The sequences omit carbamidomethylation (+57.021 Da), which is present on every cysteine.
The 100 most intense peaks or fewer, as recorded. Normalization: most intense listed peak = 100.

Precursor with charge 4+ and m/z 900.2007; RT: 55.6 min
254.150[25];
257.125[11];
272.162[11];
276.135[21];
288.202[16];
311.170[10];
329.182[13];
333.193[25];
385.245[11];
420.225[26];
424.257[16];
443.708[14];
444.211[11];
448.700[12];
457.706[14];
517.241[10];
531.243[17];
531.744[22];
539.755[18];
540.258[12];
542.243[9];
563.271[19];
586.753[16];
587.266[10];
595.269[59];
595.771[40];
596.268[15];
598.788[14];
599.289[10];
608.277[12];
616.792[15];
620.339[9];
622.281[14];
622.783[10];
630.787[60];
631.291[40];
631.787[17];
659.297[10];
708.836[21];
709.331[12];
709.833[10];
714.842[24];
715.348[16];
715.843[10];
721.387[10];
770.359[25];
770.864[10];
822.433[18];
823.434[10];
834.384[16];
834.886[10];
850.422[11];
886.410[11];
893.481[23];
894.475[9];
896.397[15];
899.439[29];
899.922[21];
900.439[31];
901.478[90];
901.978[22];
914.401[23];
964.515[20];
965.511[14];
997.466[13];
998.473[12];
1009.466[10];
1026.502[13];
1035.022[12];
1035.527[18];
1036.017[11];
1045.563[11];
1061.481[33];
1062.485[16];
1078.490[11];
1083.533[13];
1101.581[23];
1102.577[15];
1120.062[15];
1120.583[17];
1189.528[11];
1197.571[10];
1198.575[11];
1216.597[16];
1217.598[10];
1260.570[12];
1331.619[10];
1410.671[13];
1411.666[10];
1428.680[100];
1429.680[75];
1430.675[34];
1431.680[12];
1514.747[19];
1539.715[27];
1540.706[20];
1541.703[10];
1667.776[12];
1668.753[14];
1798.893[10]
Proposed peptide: KM(ox)EHDGSLFQAVGIGTLLQQPDDHAATTSLSWK
Confidence: firm
PTMs: oxidation on M2; Error: +4.7 ppm; Share of listed intensity explained: 71%; Species: Homo sapiens; Order taken from the database: K1-M2, E3-H4, D5-L8, G15-T16, L17-Q20, S29-L30, W32-K33
Peak labels: 254.150: int IGT-H2O; 257.125: int QQ; 272.162: int IGT; 276.135: b2+; 329.182: int GIGT; 333.193: y2+; 385.245: int IGTL; 420.225: y3+; 448.700: b8-H2O++; 457.706: b8++; 531.243: b9++; 531.744: b9++ iso1; 542.243: b4+; 563.271: b16+++; 586.753: b10-NH3++; 595.269: b10++; 595.771: b10++ iso1; 596.268: b10++ iso2; 620.339: y5+; 622.281: b11-NH3++; 622.783: b11-NH3++ iso1; 630.787: b11++; 631.291: b11++ iso1; 631.787: b11++ iso2; 708.836: b13++; 709.331: b13++ iso1; 709.833: b13++ iso2; 714.842: y13++; 715.348: y13++ iso1; 715.843: y13++ iso2; 721.387: y6+; 770.359: y14-NH3++; 770.864: y14-NH3++ iso1; 822.433: y7+; 823.434: y7+ iso1; 834.384: y15-NH3++; 834.886: y15-NH3++ iso1; 886.410: a8+; 893.481: y8+; 896.397: b8-H2O+; 914.401: b8+; 964.515: y9+; 965.511: y9+ iso1; 1026.502: y19-NH3++; 1035.022: y19++; 1035.527: y19++ iso1; 1061.481: b9+; 1062.485: b9+ iso1; 1101.581: y10+; 1102.577: y10+ iso1; 1120.062: y21++; 1189.528: b10+; 1198.575: y11-H2O+; 1216.597: y11+; 1217.598: y11+ iso1; 1260.570: b11+; 1331.619: y12+; 1410.671: y13-H2O+; 1411.666: y13-H2O+ iso1; 1428.680: y13+; 1429.680: y13+ iso1; 1430.675: y13+ iso2; 1431.680: y13+ iso3; 1539.715: y14-NH3+; 1540.706: y14-NH3+ iso1; 1541.703: y14-NH3+ iso2; 1667.776: y15-NH3+

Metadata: Sampled organism(s): Homo sapiens. Recorded for this sample: material: in vitro kinase reaction (recombinant GST-HIF1a); treatment: kinase: PLK1 K82R (kinase-dead control). enzyme=trypsin. Instrument: Q Exactive, HCD.